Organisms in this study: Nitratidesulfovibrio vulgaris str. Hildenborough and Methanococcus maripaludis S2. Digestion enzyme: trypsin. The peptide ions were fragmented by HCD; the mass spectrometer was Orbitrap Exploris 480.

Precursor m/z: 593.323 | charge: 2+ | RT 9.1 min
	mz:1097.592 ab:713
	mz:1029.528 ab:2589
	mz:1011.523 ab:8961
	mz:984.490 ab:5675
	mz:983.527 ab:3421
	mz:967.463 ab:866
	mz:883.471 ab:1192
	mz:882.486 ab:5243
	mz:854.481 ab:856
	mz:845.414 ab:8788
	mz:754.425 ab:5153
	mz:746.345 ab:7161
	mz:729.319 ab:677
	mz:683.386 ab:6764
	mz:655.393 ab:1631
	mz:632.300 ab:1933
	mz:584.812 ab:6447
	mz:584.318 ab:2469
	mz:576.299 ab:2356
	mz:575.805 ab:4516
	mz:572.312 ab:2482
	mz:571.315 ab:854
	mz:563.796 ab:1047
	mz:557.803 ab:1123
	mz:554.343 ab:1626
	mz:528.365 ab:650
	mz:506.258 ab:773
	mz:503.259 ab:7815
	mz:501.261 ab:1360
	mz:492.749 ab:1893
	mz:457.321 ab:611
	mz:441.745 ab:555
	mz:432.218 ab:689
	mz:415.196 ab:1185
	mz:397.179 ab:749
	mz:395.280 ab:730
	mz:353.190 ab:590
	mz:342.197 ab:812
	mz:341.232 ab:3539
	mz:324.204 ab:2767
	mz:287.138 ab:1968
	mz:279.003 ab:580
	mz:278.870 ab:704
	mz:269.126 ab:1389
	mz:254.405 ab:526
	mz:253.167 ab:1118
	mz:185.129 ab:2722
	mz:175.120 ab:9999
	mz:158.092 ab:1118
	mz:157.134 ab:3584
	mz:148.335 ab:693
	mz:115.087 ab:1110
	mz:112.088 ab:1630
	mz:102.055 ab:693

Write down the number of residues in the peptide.
10 residues in total.

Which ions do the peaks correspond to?
* 175.120 = y1
* 432.218 = y3
* 503.259 = y4
* 632.300 = y5
* 746.345 = y6
* 845.414 = y7
* 501.261 = y8++
* 557.803 = y9++
* 185.129 = b2
* 341.232 = b3
* 554.343 = b5
* 683.386 = b6
* 342.197 = b6++
* 754.425 = b7
* 882.486 = b8
* 441.745 = b8++
* 1011.523 = b9
* 158.092 = y1-NH3
* 287.138 = y2-NH3
* 415.196 = y3-NH3
* 729.319 = y6-NH3
* 984.490 = y8-NH3
* 492.749 = y8-NH3++
* 324.204 = b3-NH3
* 157.134 = a2
* 655.393 = a6
* 983.527 = a9
* 584.318 = precursor-H2O++
* 584.812 = precursor-NH3++
* 102.055 = Imm-E
* 112.088 = Imm-R-NH3

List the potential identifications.
#1 ALRVNEAQER (99%)